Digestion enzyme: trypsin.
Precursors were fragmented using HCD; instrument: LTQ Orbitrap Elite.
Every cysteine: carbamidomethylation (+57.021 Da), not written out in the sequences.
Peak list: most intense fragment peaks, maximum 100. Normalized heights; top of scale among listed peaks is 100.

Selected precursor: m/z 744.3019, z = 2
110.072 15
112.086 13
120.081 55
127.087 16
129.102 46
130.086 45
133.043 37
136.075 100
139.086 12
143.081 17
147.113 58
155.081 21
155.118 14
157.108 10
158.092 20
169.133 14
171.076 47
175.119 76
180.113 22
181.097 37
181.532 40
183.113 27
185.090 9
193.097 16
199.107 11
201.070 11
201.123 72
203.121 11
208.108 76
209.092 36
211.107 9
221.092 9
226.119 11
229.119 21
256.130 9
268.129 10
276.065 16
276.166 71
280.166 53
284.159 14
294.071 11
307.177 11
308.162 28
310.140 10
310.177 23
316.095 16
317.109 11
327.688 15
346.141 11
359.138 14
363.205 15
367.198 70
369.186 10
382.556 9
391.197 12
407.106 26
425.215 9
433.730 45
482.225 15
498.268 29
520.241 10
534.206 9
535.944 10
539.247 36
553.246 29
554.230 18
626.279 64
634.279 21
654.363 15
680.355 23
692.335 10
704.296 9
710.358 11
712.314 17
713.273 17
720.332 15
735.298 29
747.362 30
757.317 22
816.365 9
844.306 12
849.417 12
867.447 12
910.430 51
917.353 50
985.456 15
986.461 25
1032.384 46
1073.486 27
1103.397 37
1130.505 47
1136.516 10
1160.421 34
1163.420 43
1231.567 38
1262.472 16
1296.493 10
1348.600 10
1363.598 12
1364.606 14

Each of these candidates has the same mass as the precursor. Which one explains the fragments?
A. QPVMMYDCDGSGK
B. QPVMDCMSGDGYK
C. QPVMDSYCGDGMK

Select B (QPVMDCMSGDGYK). b and y ion matches: 5 for A, 11 for B and 6 for C.

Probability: 0.99
Peak labels:
mz,ion
136.075,immonium Y
208.108,b2-H2O+
367.198,y3+
626.279,y6+
147.113,y1+
917.353,y8+
1032.384,y9+
129.102,y1-H2O+
130.086,y1-NH3+
1163.420,y10+
133.043,immonium C(cam)
1103.397,b10-H2O+
209.092,b2-NH3+
539.247,y5+
1160.421,b11-H2O+
735.298,prec-H2O++
553.246,b5-H2O+
308.162,b3-NH3+
407.106,int. MDC
310.177,y2+
757.317,y7+
554.230,b5-NH3+
713.273,b6-H2O+
482.225,y4+
307.177,b3-H2O+
346.141,int. VMD
226.119,b2+
317.109,int. SGDG
Apparently also in the isolation window: CPTGYYLNEDTR/2 at m/z 744.82, with y1+ 175.119, y2+ 276.166, b3+ 359.138, y3+ 391.197, y4+ 520.241, y5+ 634.279, y6+ 747.362, y7+ 910.430, y8+ 1073.486, y10+ 1231.567